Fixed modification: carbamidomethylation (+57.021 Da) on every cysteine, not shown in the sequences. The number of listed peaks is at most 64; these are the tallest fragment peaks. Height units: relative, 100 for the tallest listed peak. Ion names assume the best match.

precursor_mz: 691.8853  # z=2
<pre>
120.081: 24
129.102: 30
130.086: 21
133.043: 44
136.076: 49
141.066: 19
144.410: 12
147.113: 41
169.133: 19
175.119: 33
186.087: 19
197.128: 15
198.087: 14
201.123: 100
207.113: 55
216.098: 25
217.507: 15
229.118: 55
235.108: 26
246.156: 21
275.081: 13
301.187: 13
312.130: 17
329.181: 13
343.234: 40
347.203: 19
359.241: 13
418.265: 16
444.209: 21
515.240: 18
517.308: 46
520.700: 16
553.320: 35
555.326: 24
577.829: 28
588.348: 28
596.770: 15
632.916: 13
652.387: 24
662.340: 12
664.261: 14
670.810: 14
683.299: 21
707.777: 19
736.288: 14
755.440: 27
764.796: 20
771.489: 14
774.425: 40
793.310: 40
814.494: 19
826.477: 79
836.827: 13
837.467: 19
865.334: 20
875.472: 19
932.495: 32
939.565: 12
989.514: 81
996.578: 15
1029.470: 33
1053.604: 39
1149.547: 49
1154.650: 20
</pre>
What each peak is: y1-H2O 129.10 | y1-NH3 130.09 | y1 147.11 | TGG-H2O internal 198.09 | a2 201.12 | TGG internal 216.10 | b2 229.12 | LTGG internal 329.18 | y4 418.27 | b5 444.21 | y5 555.33 | y12(2+) 577.83 | y7 755.44 | y8 826.48 | y9 939.57 | y10 996.58 | y11 1053.60 | y12 1154.65
Rank 1: DLTGGIASIHTAVK
Certainty: 0.99
Mods: none | Monoisotopic mass: 1381.7565 Da | Mass error: -0.3 ppm | Share of listed intensity explained: 33% | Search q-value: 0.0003 | Protein: 2-methoxy-6-polyprenyl-1,4-benzoquinol methylase, mitochondrial (COQ5, A0A0F7SMK3) | Position in protein: 313-326 | Precursor neutral mass: 1381.756 Da | Residues whose order the peaks leave open: D1-L2, S8-I9, T11-V13
Likely also present: AYCGGTWAGITAR/2 at m/z 692.33, with y1 175.12 | b2 235.11 | y2 246.16 | y3 347.20 | y5 517.31 | y6 588.35 | y7 774.43 | y8 875.47 | y9 932.50 | y10 989.51 | y11 1149.55

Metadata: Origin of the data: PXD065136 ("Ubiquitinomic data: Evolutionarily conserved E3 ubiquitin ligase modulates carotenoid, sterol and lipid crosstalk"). This sample is of Phaffia rhodozyma origin. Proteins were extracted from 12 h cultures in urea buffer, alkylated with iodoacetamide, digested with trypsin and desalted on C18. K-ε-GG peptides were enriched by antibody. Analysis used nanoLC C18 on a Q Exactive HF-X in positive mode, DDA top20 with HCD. Digested with trypsin. Spectra were recorded on Q Exactive HF-X using HCD fragmentation.